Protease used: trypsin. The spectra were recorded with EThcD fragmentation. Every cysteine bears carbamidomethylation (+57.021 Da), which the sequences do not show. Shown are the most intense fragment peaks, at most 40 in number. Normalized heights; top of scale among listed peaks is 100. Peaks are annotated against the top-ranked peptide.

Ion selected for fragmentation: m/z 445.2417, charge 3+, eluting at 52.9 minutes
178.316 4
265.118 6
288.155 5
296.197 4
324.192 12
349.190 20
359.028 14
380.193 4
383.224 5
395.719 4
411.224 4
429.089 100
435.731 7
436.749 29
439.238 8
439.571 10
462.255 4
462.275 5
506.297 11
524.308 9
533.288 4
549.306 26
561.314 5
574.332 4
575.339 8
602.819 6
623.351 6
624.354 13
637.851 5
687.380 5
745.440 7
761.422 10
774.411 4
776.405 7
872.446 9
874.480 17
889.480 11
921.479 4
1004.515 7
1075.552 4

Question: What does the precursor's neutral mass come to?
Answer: 1332.703 Da, calculated as (m/z − 1.00728) × 3.

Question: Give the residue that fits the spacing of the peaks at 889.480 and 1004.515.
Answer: The step is 115.035; aspartate (D) has residue mass 115.027 and matches it.

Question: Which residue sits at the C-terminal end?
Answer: That is lysine (K).

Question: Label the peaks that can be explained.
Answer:
b8(2+) 380.193
y7(2+) 395.719
prec-H2O(3+) 439.238
prec-NH3(3+) 439.571
y4 462.255
c6 561.314
y5 575.339
c12(2+) 602.819
z6 687.380
z7 774.411
c8 776.405
c9 889.480
z8 921.479
c10 1004.515
z10 1075.552

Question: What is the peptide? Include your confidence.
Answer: GKGGPFSQLDLSK (prob. 99%)

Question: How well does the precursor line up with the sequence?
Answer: Referenced to the computed m/z of 445.2419, the error is -0.4 ppm.

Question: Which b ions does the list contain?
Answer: b8.

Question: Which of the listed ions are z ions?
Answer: z6, z7, z8 and z10.